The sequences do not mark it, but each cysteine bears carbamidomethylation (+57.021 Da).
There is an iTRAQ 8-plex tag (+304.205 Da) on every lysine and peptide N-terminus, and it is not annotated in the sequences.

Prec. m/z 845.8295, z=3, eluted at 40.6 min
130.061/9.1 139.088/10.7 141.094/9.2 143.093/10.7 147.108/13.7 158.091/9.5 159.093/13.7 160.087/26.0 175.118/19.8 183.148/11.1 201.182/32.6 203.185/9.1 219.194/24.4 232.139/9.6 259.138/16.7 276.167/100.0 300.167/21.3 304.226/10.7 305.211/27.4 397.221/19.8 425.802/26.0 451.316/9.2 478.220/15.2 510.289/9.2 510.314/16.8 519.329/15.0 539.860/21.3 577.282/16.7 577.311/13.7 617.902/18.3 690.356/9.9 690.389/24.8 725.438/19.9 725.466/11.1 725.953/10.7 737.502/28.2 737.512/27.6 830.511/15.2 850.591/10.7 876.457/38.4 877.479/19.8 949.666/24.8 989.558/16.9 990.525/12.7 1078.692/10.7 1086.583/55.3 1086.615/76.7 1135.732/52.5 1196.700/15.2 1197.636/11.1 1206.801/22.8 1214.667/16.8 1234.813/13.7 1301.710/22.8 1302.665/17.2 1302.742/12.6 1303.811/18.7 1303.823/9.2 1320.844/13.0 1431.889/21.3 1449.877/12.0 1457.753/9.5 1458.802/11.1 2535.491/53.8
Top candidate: KIVEGVSQPIWLVSDTR (confident)
Modified residues: only the fixed ones; Formula: C101[13C]14H191N29[15N]2O32; Calculated mass: 2534.4682 Da; Share of listed intensity explained: 55%; Organism: Mus musculus
Assignments:
130.061/9.1[n/a] 139.088/10.7[n/a] 141.094/9.2[n/a] 143.093/10.7[n/a] 147.108/13.7[n/a] 158.091/9.5[y_1-NH3] 159.093/13.7[immonium W] 160.087/26.0[n/a] 175.118/19.8[y_1] 183.148/11.1[n/a] 201.182/32.6[n/a] 203.185/9.1[n/a] 219.194/24.4[n/a] 232.139/9.6[n/a] 259.138/16.7[y_2-NH3] 276.167/100.0[y_2] 300.167/21.3[n/a] 304.226/10.7[n/a] 305.211/27.4[intact tag] 397.221/19.8[internal-PIW] 425.802/26.0[b_2²⁺] 451.316/9.2[n/a] 478.220/15.2[y_4] 510.289/9.2[n/a] 510.314/16.8[n/a] 519.329/15.0[n/a] 539.860/21.3[b_4²⁺] 577.282/16.7[n/a] 577.311/13.7[n/a] 617.902/18.3[b_6²⁺] 690.356/9.9[n/a] 690.389/24.8[y_6] 725.438/19.9[b_8²⁺] 725.466/11.1[n/a] 725.953/10.7[n/a] 737.502/28.2[n/a] 737.512/27.6[b_1] 830.511/15.2[b_10²⁺] 850.591/10.7[b_2] 876.457/38.4[y_7] 877.479/19.8[n/a] 949.666/24.8[b_3] 989.558/16.9[y_8] 990.525/12.7[n/a] 1078.692/10.7[b_4] 1086.583/55.3[y_9] 1086.615/76.7[n/a] 1135.732/52.5[b_5] 1196.700/15.2[n/a] 1197.636/11.1[y_10-NH3] 1206.801/22.8[a_6] 1214.667/16.8[y_10] 1234.813/13.7[b_6] 1301.710/22.8[y_11] 1302.665/17.2[n/a] 1302.742/12.6[n/a] 1303.811/18.7[n/a] 1303.823/9.2[b_7-H2O] 1320.844/13.0[n/a] 1431.889/21.3[b_8-H2O] 1449.877/12.0[b_8] 1457.753/9.5[y_13] 1458.802/11.1[n/a] 2535.491/53.8[n/a]

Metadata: Species of origin: Mus musculus. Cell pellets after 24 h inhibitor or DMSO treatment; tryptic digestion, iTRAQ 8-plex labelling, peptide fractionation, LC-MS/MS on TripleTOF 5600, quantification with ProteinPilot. Sample conditions: material: cultured fibroblast cells; time: 24 h treatment; medium: DMEM with 10% fetal bovine serum; mixed in run: normal NIH-3T3 and Ras-transformed NIH-3T3 cells treated with vehicle (DMSO), geldanamycin, PU-H71 or pochoxime A. Cleavage enzyme: trypsin. Recorded on TripleTOF 5600.